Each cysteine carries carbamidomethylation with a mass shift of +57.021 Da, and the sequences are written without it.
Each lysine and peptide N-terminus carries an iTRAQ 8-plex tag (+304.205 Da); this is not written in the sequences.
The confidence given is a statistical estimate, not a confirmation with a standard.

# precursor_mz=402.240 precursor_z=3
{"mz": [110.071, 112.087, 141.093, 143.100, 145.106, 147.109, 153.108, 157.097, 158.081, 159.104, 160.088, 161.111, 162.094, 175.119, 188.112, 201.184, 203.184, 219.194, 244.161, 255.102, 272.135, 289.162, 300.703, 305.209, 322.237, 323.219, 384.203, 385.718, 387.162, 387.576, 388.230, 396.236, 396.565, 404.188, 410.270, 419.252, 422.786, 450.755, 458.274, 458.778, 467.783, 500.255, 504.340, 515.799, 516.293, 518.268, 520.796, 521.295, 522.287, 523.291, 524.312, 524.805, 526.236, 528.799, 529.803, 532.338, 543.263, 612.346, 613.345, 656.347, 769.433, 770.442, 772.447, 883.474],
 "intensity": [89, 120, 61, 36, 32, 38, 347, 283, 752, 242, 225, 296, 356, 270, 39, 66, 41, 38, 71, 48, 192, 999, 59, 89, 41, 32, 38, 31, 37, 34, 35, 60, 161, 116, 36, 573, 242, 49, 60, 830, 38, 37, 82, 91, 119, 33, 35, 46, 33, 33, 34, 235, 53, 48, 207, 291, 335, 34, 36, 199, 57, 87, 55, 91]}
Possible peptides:
* NLIRDNR (0.99)
Modified residues: only the fixed ones; Molecular formula: C43[13C]7H89N18[15N]O15; Monoisotopic mass: 1203.6991 Da; Intensity explained: 48%; From protein: T-complex protein 1 subunit epsilon (PHATRDRAFT_21430, B7G2T8); Location: 407-413; Taxon: Phaeodactylum tricornutum; Precursor neutral mass: 1203.698 Da; Residues the ladder does not order: I3-R4
Fragment assignments: 112.087 [imm R-17]; 175.119 [y1]; 272.135 [y2-17]; 289.162 [y2]; 305.209 [tag ion]; 387.162 [y3-17]; 396.236 [precursor-18^3+]; 396.565 [precursor-17^3+]; 404.188 [y3]; 419.252 [b1]; 458.778 [b5^2+]; 504.340 [a2]; 515.799 [b6^2+]; 532.338 [b2]; 543.263 [y4-17]; 656.347 [y5-17]; 769.433 [y6-17]

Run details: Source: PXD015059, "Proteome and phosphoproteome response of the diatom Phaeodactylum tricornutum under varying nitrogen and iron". The sample derives from Phaeodactylum tricornutum. Experimental condition: material: cells. Digest: trypsin. The instrument in this experiment was LTQ Orbitrap Velos.